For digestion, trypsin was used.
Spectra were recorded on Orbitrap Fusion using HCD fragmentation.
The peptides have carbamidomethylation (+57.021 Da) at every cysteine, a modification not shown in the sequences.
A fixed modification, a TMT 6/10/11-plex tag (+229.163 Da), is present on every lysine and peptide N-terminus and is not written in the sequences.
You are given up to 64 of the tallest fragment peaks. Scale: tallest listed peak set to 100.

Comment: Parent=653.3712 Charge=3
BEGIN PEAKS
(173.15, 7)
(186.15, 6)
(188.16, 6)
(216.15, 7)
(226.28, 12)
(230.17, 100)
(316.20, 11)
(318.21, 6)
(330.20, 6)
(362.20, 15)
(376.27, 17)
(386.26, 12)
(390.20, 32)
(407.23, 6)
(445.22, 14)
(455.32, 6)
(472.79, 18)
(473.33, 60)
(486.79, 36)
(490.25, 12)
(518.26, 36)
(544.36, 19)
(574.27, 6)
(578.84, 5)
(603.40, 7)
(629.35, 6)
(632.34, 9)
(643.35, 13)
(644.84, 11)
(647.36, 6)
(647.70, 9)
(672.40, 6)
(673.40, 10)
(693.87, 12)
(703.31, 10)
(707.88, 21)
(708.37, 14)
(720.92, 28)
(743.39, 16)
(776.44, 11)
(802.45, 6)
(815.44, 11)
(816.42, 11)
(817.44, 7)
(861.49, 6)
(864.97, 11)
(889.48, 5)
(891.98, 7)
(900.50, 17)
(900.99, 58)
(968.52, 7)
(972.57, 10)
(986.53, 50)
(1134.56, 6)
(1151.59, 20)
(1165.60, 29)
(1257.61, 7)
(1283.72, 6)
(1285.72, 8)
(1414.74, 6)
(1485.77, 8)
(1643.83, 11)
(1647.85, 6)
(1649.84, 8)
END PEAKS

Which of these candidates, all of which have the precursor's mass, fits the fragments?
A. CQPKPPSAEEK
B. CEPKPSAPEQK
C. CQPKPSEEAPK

The answer is C. Ion matches (b and y): 9 for A, 2 for B and 19 for C.

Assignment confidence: 0.99
Explained peaks:
230.17	intact tag
473.33	y2
986.53	y7
486.79	b4 2+
518.26	b2
390.20	b1
720.92	y9 2+
707.88	b8 2+
544.36	y3
376.27	y1
743.39	b9 2+
362.20	a1
643.35	b7 2+
776.44	y10-NH3 2+
673.40	y4
972.57	b4
647.70	precursor-NH3 3+
1485.77	b9
968.52	y7-H2O
802.45	y5
455.32	y2-H2O
672.40	y8 2+
647.36	precursor-H2O 3+
1414.74	b8
889.48	y6
578.84	b6 2+